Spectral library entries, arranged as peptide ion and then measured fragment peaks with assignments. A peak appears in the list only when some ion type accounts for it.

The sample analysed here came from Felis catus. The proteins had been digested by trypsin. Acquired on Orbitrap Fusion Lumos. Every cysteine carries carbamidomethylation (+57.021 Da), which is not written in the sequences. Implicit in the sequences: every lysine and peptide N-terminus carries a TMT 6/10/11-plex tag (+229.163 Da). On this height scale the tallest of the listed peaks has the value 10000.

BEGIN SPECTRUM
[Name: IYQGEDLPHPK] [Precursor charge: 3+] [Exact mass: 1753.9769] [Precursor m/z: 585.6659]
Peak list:
- 473.325 (10000) (y2)
- 935.457 (7666) (b6)
- 1048.539 (2974) (b7)
- 230.169 (2935) (whole tag)
- 343.252 (2411) (b1)
- 235.118 (1937) (internal PH)
- 376.273 (1539) (y1)
- 634.371 (1135) (b3)
- 707.433 (986) (y4)
- 207.123 (958) (internal PH-CO)
- 110.071 (906) (imm(H))
- 315.257 (878) (a1)
- 305.696 (813) (y3^2)
- 610.382 (704) (y3)
- 506.314 (672) (b2)
- 354.222 (533) (y4^2)
- 1020.543 (526) (a7)
- 820.431 (471) (b5)
- 691.392 (338) (b4)
- 136.075 (335) (imm(Y))
- 302.096 (283) (internal GED)
- 102.054 (280) (imm(E))
- 579.662 (279) (precursor-H2O^3)
- 641.829 (246) (b9^2)
- 410.764 (232) (y5^2)
- 706.868 (197) (y10^2)
- 430.154 (183) (internal QGED)
- 792.439 (180) (a5)
END SPECTRUM
ID confidence: 99%

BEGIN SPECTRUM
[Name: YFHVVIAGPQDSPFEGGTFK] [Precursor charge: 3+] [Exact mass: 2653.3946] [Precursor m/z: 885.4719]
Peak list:
- 677.361 (10000) (b3)
- 339.184 (8413) (b3^2)
- 776.430 (8110) (b4)
- 1111.598 (7261) (y8)
- 738.435 (6846) (y5)
- 875.497 (6807) (b5)
- 388.718 (6147) (b4^2)
- 867.477 (4707) (y6)
- 988.581 (4468) (b6)
- 438.253 (4229) (b5^2)
- 376.276 (4126) (y1)
- 540.302 (4084) (b2)
- 230.170 (3389) (whole tag)
- 1059.618 (3191) (b7)
- 523.344 (2715) (y2)
- 1014.546 (2537) (y7)
- 217.133 (1766) (internal PF-CO)
- 681.415 (1755) (y4)
- 341.145 (1718) (internal PQD)
- 393.233 (1653) (b1)
- 1116.640 (1591) (b8)
- 226.119 (1554) (internal PQ)
- 1198.630 (1514) (y9)
- 624.392 (1405) (y3)
- 748.435 (1393) (a4)
- 649.367 (1299) (a3)
- 110.071 (1132) (imm(H))
- 494.795 (1129) (b6^2)
- 849.468 (1072) (y6-H2O)
- 398.166 (1008) (internal GPQD)
- 245.128 (993) (internal PF)
- 120.081 (991) (imm(F))
- 1313.651 (975) (y10)
- 428.178 (877) (internal PQDS)
- 960.590 (838) (a6)
- 374.171 (809) (internal PFE)
- 512.307 (719) (a2)
- 847.506 (636) (a5)
- 530.313 (610) (b7^2)
- 185.092 (599) (internal SP)
- 283.140 (583) (internal GPQ)
END SPECTRUM
ID confidence: 99%

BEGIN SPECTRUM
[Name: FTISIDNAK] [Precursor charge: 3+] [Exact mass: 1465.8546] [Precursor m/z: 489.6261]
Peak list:
- 376.275 (10000) (y1)
- 230.170 (5975) (whole tag)
- 678.400 (4162) (b4)
- 660.388 (3058) (b4-H2O)
- 478.285 (3032) (b2)
- 591.368 (2185) (b3)
- 447.312 (1994) (y2)
- 659.354 (1823) (y4-NH3)
- 676.380 (1613) (y4)
- 561.353 (1329) (y3)
- 906.508 (1310) (b6)
- 377.238 (953) (b1)
- 173.128 (780) (internal IS-CO)
- 544.327 (714) (y3-NH3)
- 563.374 (683) (a3)
- 120.080 (587) (imm(F))
- 430.285 (566) (y2-NH3)
- 650.405 (412) (a4)
- 349.243 (380) (a1)
- 201.123 (360) (internal IS)
- 230.076 (340) (internal DN)
- 486.289 (320) (y7-H2O^2)
- 450.290 (299) (a2)
END SPECTRUM
ID confidence: 99%